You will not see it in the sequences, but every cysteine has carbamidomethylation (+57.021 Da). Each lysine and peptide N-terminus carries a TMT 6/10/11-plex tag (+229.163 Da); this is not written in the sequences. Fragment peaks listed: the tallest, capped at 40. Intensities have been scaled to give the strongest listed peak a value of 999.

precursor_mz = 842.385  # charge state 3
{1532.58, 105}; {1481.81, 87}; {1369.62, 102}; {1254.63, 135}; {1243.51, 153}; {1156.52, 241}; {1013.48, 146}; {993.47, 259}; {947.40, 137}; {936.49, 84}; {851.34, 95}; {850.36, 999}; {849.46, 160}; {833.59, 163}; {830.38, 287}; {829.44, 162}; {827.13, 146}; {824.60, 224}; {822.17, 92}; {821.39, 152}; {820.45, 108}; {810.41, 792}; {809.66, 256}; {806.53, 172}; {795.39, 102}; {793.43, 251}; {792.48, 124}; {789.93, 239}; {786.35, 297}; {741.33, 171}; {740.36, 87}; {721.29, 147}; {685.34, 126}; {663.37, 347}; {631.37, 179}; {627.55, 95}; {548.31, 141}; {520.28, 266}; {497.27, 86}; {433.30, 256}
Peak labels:
mz,ion
433.30,y2
548.31,y3
663.37,y4
792.48,y5
849.46,y6
936.49,y7
993.47,y8
497.27,y8^2+
1156.52,y9
1481.81,y12
741.33,y12^2+
789.93,y13^2+
721.29,b4
850.36,b5
947.40,b6
1254.63,b9
1369.62,b10
685.34,b10^2+
1532.58,b11
795.39,b12^2+
829.44,y14-H2O^2+
786.35,b12-H2O^2+
851.34,b5 M+1
Interpretation: NDM[Oxidation]DEPPPLDYGSGEDDGK
ID confidence: secure, 99%
Modifications: oxidation on M3 | Monoisotopic mass: 2524.1317 Da | Explained intensity: 56% | Bonds covered: 13 of 18 | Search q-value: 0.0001 | Source protein: Chromodomain-helicase-DNA-binding protein 3 (CHD3, Q12873) | Protein positions: 585-603 | Protein's organism: Homo sapiens | Neutral mass: 2524.133 Da

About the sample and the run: Source species: Homo sapiens. Recorded for this sample: run type: fraction series; strain: Jurkat; material: cells; health: T-cell acute lymphoblastic leukemia cell line; time: 4 hours; tmt channels: vehicle (DMSO) x3, ALV1 1 µM, ALV2 1 µM; fraction: 3. Peptides were produced with trypsin as the protease. Recorded with CID fragmentation (instrument: Orbitrap Fusion Lumos). Low-resolution MS/MS; allow 0.5 m/z on fragment masses.